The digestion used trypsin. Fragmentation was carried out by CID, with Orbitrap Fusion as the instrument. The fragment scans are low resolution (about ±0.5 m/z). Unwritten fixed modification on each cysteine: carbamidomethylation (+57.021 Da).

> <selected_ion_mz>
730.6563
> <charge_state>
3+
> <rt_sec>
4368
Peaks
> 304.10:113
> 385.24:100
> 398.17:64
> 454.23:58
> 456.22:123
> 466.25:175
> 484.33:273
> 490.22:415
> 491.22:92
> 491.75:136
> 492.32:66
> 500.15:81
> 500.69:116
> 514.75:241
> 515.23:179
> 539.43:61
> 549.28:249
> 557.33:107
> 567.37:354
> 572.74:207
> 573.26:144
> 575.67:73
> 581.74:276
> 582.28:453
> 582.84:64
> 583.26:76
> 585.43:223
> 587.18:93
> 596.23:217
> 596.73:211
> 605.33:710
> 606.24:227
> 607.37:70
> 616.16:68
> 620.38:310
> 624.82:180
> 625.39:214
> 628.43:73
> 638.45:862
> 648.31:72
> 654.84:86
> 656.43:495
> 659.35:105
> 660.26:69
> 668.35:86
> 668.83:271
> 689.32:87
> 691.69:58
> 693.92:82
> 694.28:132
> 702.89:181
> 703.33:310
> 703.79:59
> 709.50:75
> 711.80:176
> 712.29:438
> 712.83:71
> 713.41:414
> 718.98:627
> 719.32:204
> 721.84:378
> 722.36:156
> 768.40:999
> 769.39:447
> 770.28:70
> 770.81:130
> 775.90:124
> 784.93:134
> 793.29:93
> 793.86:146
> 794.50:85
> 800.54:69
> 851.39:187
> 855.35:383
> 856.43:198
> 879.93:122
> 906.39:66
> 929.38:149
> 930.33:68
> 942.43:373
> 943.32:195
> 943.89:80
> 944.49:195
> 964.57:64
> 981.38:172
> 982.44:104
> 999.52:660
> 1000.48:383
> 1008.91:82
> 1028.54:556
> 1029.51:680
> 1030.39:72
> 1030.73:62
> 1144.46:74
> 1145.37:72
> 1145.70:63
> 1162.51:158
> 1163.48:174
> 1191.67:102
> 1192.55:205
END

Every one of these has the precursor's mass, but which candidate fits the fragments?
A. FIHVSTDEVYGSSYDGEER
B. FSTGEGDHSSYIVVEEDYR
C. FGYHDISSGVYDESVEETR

A; FIHVSTDEVYGSSYDGEER. How many b and y ions match? 23 for A, 3 for B and 4 for C.

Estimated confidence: 0.99
Fragment matches:
  304.10 y2+
  398.17 b3+
  490.22 y4+
  491.22 y4+ 13C
  500.15 y9++
  514.75 b9++
  581.74 y10++
  605.33 y5+
  606.24 y5+ 13C
  624.82 b11++
  659.35 b12-H2O++
  668.35 b12++
  702.89 b13-H2O++
  712.29 b13++
  768.40 y6+
  769.39 y6+ 13C
  800.54 b7+
  855.35 y7+
  856.43 y7+ 13C
  942.43 y8+
  943.32 y8+ 13C
  943.89 b17++
  999.52 y9+
  1000.48 y9+ 13C
  1028.54 b9+
  1144.46 y10-H2O+
  1162.51 y10+
  1191.67 b10+